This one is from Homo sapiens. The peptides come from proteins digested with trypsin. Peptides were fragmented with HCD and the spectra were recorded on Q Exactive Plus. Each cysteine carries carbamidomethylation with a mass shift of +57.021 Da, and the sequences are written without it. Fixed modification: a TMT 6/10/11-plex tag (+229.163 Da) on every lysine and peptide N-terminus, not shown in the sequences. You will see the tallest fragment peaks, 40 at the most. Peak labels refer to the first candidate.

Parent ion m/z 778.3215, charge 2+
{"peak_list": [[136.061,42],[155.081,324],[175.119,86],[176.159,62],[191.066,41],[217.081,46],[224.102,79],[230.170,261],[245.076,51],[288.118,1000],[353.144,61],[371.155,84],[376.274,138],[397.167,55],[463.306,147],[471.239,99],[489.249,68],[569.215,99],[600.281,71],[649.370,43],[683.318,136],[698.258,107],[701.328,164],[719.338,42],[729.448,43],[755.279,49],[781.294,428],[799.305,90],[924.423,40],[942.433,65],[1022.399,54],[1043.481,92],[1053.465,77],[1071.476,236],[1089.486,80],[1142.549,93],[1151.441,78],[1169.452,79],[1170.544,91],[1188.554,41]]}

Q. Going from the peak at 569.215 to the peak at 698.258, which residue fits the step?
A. Measured gap 129.043 versus residue mass 129.043: a match to glutamate (E).

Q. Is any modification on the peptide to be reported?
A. Yes; phosphorylation on S1.

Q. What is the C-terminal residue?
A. D, that is, aspartate.

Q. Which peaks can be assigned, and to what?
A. y3 (288.12); b5-H2O (781.29); int(PG) (155.08); tag ion (230.17); b9-H3PO4 (1071.48); b5-H3PO4 (701.33); b4 (698.26); b3 (569.22); b3-H3PO4 (471.24); b10-H3PO4 (1170.54); b5 (799.31); int(PGSE) (371.16); b9 (1169.45); b9-H2O (1151.44); b4-H3PO4 (600.28); b8-H3PO4 (942.43); b1 (397.17); b8-H2O (1022.40); int(DE) (245.08); int(SE) (217.08); y2 (191.07)

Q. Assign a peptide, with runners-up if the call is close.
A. S(ph)GDETPGSEVPGD
ID confidence: confident, 99%

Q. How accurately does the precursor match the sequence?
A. The theoretical value, m/z 778.3218, yields a relative error of -0.3 ppm.

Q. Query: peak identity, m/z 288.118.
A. The ion observed at m/z 288.118 is y3. It represents the last 3 residues (PGD), charge 1+.